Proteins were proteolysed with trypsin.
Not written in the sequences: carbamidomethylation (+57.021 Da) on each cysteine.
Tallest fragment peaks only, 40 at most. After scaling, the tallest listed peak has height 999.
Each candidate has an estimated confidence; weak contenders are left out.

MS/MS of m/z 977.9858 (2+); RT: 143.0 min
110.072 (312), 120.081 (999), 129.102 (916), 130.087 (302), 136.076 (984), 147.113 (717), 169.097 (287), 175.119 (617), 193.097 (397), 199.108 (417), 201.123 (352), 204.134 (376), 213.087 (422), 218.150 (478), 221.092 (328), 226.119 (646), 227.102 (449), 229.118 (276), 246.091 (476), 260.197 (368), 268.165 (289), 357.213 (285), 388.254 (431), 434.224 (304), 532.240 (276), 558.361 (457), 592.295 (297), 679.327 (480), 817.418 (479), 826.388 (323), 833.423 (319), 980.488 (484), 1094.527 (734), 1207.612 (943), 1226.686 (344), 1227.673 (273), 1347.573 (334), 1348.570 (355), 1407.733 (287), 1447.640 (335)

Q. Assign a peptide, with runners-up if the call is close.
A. GYTPESILNFCDGIGIAK (confidence 99%)

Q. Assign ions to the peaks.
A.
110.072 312 ?
120.081 999 imm(F)
129.102 916 y1-18
130.087 302 y1-17
136.076 984 imm(Y)
147.113 717 y1
169.097 287 ?
175.119 617 ?
193.097 397 a2
199.108 417 internal TP
201.123 352 y2-17
204.134 376 ?
213.087 422 ?
218.150 478 y2
221.092 328 b2
226.119 646 ?
227.102 449 internal PE
229.118 276 ?
246.091 476 ?
260.197 368 ?
268.165 289 ?
357.213 285 ?
388.254 431 y4
434.224 304 ?
532.240 276 ?
558.361 457 y6
592.295 297 ?
679.327 480 ?
817.418 479 y15^2
826.388 323 ?
833.423 319 y8
980.488 484 y9
1094.527 734 y10
1207.612 943 y11
1226.686 344 ?
1227.673 273 ?
1347.573 334 ?
1348.570 355 ?
1407.733 287 y13
1447.640 335 ?